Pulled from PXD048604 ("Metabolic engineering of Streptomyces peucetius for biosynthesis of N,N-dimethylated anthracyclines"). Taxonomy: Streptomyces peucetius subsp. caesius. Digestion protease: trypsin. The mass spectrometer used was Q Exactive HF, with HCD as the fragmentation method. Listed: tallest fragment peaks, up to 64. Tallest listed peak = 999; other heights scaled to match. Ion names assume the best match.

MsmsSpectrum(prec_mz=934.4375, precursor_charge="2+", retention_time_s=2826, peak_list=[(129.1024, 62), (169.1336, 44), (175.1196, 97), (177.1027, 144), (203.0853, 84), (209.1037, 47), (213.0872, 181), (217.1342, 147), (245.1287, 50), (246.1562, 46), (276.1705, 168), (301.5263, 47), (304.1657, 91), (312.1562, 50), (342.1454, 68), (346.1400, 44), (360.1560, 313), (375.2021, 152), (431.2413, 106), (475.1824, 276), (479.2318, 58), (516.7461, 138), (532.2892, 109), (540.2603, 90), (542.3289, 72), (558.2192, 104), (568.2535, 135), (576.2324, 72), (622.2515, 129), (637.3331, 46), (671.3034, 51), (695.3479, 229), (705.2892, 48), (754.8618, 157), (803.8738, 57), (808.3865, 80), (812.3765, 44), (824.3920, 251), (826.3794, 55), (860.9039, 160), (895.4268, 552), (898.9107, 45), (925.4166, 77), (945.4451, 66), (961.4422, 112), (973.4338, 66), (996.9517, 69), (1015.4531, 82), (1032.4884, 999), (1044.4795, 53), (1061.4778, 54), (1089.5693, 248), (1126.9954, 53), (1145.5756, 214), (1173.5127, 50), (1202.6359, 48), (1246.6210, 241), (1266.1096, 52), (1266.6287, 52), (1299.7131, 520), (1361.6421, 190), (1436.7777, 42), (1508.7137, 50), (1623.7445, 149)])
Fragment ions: 209.1037 = HA internal, 213.0872 = PD internal, 217.1342 = a2, 245.1287 = b2, 246.1562 = y2, 342.1454 = b3-H2O, 360.1560 = b3, 431.2413 = y4, 475.1824 = PDFD internal, 516.7461 = y9 2+, 532.2892 = y5, 576.2324 = PDFDT internal, 622.2515 = b5, 695.3479 = y6, 705.2892 = b6-H2O, 754.8618 = y13 2+, 812.3765 = y14 2+, 824.3920 = y7, 860.9039 = y15 2+, 895.4268 = y8, 945.4451 = a8, 973.4338 = b8, 1015.4531 = y9-NH3, 1032.4884 = y9, 1044.4795 = b9, 1145.5756 = y10, 1173.5127 = b10, 1246.6210 = y11, 1361.6421 = y12, 1508.7137 = y13, 1623.7445 = y14
Possible sequences:
  FPDFDTIHAEYTGQRA: 0.99
Mods: none
Error: +3.6 ppm
Share of listed intensity explained: 63%
Backbone bonds with an ion: 13 of 15
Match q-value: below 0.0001
Observed mass: 1866.860 Da
Residues whose order the peaks leave open: G13-Q14, R15-A16